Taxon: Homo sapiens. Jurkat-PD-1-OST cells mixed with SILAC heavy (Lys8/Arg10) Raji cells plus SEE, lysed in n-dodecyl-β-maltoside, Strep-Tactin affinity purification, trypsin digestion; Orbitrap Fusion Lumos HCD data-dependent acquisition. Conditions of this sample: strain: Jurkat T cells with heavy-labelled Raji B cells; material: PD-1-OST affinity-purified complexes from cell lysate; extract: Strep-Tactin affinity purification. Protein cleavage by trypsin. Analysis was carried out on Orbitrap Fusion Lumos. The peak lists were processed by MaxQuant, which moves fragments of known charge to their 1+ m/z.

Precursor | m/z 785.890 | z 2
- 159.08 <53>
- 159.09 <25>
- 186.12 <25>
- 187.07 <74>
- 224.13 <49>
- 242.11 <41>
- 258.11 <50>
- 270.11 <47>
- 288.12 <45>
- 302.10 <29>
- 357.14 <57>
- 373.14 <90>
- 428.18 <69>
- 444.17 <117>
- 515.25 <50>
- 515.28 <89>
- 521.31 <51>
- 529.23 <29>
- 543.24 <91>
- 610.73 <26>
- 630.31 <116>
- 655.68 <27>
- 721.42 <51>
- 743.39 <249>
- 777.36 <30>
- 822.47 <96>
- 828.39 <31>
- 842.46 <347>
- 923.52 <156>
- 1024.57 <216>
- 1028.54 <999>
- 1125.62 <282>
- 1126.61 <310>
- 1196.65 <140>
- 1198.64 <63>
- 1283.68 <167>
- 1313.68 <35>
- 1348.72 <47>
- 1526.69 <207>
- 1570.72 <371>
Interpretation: AGEDAVWVLDSGSVR[Label:13C(6)15N(4)]
Est. probability: 99%
Alternative assignments: nothing close
Calculated mass: 1569.7663 Da
Share of listed intensity explained: 50%
Cleavages seen: 8 of 14
Source protein: Sulfhydryl oxidase 2 (QSOX2, Q6ZRP7)
Position in protein: 58-72
Order taken from the database: A1-E3, S11-R15
What each peak is:
| m/z | ion |
|---|---|
| 515.28 | y5 |
| 630.31 | y6 +D |
| 743.39 | y7 +L |
| 842.46 | y8 +V |
| 1028.54 | y9 +W |
| 1198.64 | y11 +AV |
| 1313.68 | y12 +D |
| 258.11 | b3 +AGE |
| 373.14 | b4 +D |
| 444.17 | b5 +A |
| 543.24 | b6 +V |
| 828.39 | b8 +WV |
| 515.25 | a6 |
| 159.08 | int. GE-CO |
| 187.07 | int. GE |
| 302.10 | int. GED |
| 159.09 | imm(W) |